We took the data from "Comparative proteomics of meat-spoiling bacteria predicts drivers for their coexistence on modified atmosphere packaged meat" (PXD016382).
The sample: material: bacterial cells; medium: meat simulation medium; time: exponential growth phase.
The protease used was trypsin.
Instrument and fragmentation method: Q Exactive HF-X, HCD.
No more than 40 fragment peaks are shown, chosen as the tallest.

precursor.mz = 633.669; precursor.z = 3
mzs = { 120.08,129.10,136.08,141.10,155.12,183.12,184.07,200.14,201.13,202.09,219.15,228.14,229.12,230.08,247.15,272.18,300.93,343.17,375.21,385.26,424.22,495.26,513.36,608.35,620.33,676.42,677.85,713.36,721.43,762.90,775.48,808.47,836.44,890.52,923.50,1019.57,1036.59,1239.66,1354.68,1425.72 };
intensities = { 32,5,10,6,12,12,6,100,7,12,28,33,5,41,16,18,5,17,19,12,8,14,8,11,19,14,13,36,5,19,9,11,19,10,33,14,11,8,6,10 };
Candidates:
1) NIFVADGYEDVYKLPR - firm
Elemental formula: C88H131N21O26
Matched intensity: 66%
Species: Brochothrix thermosphacta
Order not fixed by the main ion series: N1-I2, G7-Y8, D10-V11, P15-R16
Identified fragments: 120.08 -> immonium F, 136.08 -> immonium Y, 200.14 -> a2, 219.15 -> internal-FV-CO, 228.14 -> b2, 247.15 -> internal-FV, 272.18 -> y2, 375.21 -> b3, 385.26 -> y3, 513.36 -> y4, 620.33 -> y10++, 676.42 -> y5, 677.85 -> y11++, 713.36 -> y12++, 762.90 -> y13++, 836.44 -> y14++, 890.52 -> y7, 1019.57 -> y8, 1239.66 -> y10, 1354.68 -> y11, 1425.72 -> y12
Likely co-fragmented peptide: NDIDSLLANYK, 2+, precursor 633.33. Ions: 230.08 -> b2, 343.17 -> b3, 424.22 -> y3, 495.26 -> y4, 608.35 -> y5, 721.43 -> y6, 808.47 -> y7, 923.50 -> y8, 1036.59 -> y9